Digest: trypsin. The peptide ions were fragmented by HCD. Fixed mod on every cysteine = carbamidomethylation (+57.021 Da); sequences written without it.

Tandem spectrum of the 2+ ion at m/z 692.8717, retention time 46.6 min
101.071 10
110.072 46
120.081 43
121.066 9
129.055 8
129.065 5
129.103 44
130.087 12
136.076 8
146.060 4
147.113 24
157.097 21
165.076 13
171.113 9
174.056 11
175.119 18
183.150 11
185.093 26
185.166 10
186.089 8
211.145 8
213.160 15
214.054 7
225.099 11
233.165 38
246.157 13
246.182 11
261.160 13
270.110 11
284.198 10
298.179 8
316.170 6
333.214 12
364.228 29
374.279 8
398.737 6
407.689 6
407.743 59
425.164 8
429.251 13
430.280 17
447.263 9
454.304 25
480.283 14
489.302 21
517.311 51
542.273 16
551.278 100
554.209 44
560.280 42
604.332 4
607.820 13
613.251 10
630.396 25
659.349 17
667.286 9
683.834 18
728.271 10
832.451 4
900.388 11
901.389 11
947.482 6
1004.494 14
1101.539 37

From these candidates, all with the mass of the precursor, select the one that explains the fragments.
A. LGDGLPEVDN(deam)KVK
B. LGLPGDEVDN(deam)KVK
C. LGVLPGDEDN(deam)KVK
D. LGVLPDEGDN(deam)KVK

Option B. Per candidate, the matched b and y ions number 8 for A, 13 for B, 7 for C and 7 for D.

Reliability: 0.99
Annotated peaks: 551.278 -> y10(2+), 129.103 -> y1-18, 1101.539 -> y10, 147.113 -> y1, 489.302 -> y4, 542.273 -> y10-18(2+), 1004.494 -> y9, 607.820 -> y11(2+), 130.087 -> y1-17, 270.110 -> PGD internal, 246.182 -> y2, 613.251 -> PGDEVD internal, 284.198 -> b3, 171.113 -> b2, 374.279 -> y3, 947.482 -> y8, 604.332 -> y5, 832.451 -> y7